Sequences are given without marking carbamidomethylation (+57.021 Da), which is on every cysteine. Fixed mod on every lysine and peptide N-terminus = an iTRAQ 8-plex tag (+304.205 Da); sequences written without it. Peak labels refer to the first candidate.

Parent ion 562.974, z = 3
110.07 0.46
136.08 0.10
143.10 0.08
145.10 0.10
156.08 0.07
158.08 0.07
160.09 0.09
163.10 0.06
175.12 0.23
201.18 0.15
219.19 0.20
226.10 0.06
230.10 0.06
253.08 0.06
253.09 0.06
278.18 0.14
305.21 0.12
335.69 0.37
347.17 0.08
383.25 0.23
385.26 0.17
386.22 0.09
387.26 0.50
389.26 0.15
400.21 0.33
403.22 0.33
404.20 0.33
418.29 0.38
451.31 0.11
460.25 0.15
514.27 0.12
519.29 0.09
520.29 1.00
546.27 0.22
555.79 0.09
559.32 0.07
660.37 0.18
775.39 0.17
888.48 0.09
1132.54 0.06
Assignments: 175.12 = y1 +R, 347.17 = y3 +GD, 460.25 = y4 +L, 559.32 = y5 +V, 660.37 = y6 +T, 775.39 = y7 +D, 888.48 = y8 +L, 1132.54 = y10 +DE, 418.29 = b1 +L, 278.18 = b2²⁺ +H, 335.69 = b3²⁺ +D, 400.21 = b4²⁺ +E, 514.27 = b6²⁺ +LD, 555.79 = b7-H2O²⁺, 110.07 = imm. H
Proposed peptides:
1. LHDELDTVLGDR | firm
PTMs: only the fixed ones | Formula: C65[13C]7H119N20[15N]O25 | Intensity explained: 39% | Backbone bonds with an ion: 10 of 11 | Protein's organism: Penaeus vannamei | Observed mass: 1685.900 Da | Residues the ladder does not order: G10-D11

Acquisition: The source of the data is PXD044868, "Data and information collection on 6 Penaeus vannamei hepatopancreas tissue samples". The specimen is from Penaeus vannamei. Sample details: material: hepatopancreas; treatment: white spot syndrome virus infection; time: 12 h post infection. Cleavage enzyme: trypsin. Spectrometer: Q Exactive HF.